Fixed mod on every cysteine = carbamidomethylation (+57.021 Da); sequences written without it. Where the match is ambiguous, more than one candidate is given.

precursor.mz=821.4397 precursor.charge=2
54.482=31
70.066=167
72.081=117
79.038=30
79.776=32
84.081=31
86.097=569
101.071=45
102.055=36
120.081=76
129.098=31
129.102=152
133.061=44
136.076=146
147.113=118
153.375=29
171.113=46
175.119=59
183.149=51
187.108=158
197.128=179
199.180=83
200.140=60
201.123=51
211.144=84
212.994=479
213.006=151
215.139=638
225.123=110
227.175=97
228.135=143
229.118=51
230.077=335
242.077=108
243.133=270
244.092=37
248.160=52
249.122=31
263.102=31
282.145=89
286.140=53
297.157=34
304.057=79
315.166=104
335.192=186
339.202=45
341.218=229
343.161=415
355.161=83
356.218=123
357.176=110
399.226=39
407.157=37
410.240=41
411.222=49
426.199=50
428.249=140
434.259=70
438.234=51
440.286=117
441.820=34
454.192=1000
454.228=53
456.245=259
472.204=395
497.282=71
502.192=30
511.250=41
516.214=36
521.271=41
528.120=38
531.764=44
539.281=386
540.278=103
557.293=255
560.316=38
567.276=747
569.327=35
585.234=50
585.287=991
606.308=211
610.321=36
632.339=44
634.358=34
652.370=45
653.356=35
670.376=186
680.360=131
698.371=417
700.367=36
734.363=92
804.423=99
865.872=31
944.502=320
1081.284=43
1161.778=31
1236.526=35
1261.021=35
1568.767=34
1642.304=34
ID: EIGGDIIPIQGDVSTK [0.99]
Modifications: none | Molecular formula: C71H120N18O26 | Theoretical neutral mass: 1640.8621 Da | Precursor error: +1.7 ppm | Intensity explained: 68% | Bonds covered: 11 of 15 | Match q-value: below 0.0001 | Protein's organism: Cryptococcus neoformans
Labelled peaks: y1 +K (147.113); y2 +T (248.160); y3 +S (335.192); y4 +V (434.259); y6 +GD (606.308); y7 +Q (734.363); y9 +PI (944.502); y14^2 (700.367); b2 +EI (243.133); b4 +GG (357.176); b5 +D (472.204); b6 +I (585.287); b7 +I (698.371); y1-H2O (129.102); b2-H2O (225.123); b3-H2O (282.145); b5-H2O (454.192); b6-H2O (567.276); b7-H2O (680.360); a1 (102.055); a2 (215.139); a6 (557.293); a7 (670.376); internal IG (171.113); internal IP-CO (183.149); internal VS (187.108); internal II-CO (199.180); internal DI-CO (201.123); internal IP (211.144); internal II (227.175); internal IGG (228.135); internal DI (229.118); internal GGD (230.077); internal GDI (286.140); internal PIQ (339.202); internal IGGD (343.161); internal GDII (399.226); internal PIQGD (511.250); internal PIQGDV (610.321); immonium P (70.066); immonium V (72.081); immonium K-NH3 (84.081); immonium L/I (86.097); immonium Q (101.071)

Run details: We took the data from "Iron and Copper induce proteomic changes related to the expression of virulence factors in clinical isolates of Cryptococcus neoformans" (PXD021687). Material from Cryptococcus neoformans VNI was analysed. Conditions of this sample: strain: clinical isolate 2807 (VNI); material: cytoplasmic protein extract of yeast cells; medium: minimal medium. Protein digestion was performed with trypsin. Recorded on Q Exactive HF.